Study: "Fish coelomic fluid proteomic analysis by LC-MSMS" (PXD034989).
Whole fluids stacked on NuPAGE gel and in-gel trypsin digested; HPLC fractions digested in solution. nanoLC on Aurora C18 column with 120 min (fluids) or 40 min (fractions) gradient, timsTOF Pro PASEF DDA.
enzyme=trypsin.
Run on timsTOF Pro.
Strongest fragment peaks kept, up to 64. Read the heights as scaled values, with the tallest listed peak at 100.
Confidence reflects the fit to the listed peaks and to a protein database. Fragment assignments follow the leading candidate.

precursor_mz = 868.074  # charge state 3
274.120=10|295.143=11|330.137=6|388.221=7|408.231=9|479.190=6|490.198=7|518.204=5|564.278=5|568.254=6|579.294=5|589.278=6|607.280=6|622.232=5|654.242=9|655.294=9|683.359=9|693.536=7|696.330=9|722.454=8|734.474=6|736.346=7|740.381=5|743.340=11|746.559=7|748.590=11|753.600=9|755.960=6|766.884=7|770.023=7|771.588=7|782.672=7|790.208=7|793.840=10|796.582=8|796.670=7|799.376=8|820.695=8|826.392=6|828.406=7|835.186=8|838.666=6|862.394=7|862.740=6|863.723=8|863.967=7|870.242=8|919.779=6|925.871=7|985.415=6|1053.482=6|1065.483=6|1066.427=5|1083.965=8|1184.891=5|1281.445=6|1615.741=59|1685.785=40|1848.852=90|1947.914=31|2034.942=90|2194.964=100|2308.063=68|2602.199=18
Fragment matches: internal LC(+57.02) 274.120; b2 295.143; b3 408.231; b4 568.254; b5 655.294; b6-H2O 736.346; y19+++ 770.023; y13-NH3++ 799.376; precursor-NH3+++ 862.394; y14 1685.785; y15 1848.852; y16 1947.914; y17 2034.942; y18 2194.964; y19 2308.063; precursor 2602.199
Putative IDs:
- FFLC(+57.02)SVYAPQC(+57.02)VEGEVQRPC(+57.02)R | 0.90
Formula: C113H172N32O33S3 | Calculated mass: 2601.1927 Da | Intensity explained: 57% | Bond coverage: 6 of 20 | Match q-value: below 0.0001 | Neutral mass: 2601.200 Da | Residues whose order the peaks leave open: A8-R21